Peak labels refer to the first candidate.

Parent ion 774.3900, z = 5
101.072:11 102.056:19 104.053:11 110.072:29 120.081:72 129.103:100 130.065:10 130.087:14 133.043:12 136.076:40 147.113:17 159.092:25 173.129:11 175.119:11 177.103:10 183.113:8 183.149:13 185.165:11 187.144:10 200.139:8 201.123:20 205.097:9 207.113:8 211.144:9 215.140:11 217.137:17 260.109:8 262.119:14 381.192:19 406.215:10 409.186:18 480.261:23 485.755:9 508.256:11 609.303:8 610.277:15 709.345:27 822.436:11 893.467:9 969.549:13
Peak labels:
129.103	y1-H2O
136.076	imm. Y
110.072	imm. H
709.345	b6
102.056	imm. E
147.113	y1
610.277	b5
130.087	y1-NH3
133.043	imm. C(cam)
101.072	a1
104.053	imm. M
822.436	b7
187.144	y3 2+
893.467	b8
ID: QAHLC[Carbamidomethyl]VLASNC[Carbamidomethyl]DEPMYVKLVEALC[Carbamidomethyl]AEHQINLIK with an M+1 precursor - low
Precursor neutral mass: 3866.914 Da (M+1 peak)

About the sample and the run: This one is from Homo sapiens. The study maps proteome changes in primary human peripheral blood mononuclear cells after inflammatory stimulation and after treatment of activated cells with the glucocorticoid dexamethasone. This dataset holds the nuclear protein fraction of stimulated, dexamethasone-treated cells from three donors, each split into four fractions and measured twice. Sample details: material: peripheral blood mononuclear cells; treatment: inflammatory stimulation plus dexamethasone; extract: nuclear proteins; method: Q Exactive LC-MS/MS. Peptides were produced with trypsin as the protease. The experiment used HCD for fragmentation.